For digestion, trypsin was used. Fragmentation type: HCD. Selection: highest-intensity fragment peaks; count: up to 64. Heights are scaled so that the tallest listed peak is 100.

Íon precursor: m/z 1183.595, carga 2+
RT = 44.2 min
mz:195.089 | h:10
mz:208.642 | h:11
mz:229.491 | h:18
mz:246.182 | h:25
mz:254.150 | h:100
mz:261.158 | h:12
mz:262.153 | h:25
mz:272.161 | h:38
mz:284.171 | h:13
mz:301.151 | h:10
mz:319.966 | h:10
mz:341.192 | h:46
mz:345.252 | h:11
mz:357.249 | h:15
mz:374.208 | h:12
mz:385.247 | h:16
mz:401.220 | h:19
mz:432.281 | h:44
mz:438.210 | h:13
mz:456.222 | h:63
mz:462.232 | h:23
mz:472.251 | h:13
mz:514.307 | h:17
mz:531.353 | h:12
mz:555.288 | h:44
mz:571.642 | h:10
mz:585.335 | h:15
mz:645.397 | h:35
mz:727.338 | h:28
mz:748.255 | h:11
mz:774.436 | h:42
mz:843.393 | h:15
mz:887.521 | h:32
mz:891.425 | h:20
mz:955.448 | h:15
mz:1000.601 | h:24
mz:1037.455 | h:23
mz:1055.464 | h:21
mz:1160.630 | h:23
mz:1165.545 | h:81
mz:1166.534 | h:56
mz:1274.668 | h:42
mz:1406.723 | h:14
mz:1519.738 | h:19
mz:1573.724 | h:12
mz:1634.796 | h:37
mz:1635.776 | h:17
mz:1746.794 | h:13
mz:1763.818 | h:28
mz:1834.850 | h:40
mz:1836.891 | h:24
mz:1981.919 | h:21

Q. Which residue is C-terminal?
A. K, that is, lysine.

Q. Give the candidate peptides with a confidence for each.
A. GTLLFAEDNMNC(cam)LLENVSVVK
ID confidence: very high

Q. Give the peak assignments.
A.
| m/z | ion |
|---|---|
| 254.150 | b3-18 |
| 432.281 | y4 |
| 1274.668 | y11 |
| 774.436 | y7 |
| 1834.850 | y16 |
| 272.161 | b3 |
| 1634.796 | y14 |
| 645.397 | y6 |
| 887.521 | y8 |
| 1763.818 | y15 |
| 246.182 | y2 |
| 1000.601 | y9 |
| 1160.630 | y10 |
| 1981.919 | y17 |
| 1519.738 | y13 |
| 514.307 | b5-18 |
| 385.247 | b4 |
| 357.249 | a4 |
| 585.335 | b6-18 |
| 1746.794 | y15-17 |
| 531.353 | y5 |
| 261.158 | internal LF |
| 345.252 | y3 |
| 301.151 | internal NVS |

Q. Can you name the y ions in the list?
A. y2, y3, y4, y5, y6, y7, y8, y9, y10, y11, y13, y14, y15, y16 and y17.

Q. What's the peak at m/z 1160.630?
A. m/z 1160.630 = y10; the last 10 residues (CLLENVSVVK), charge 1+.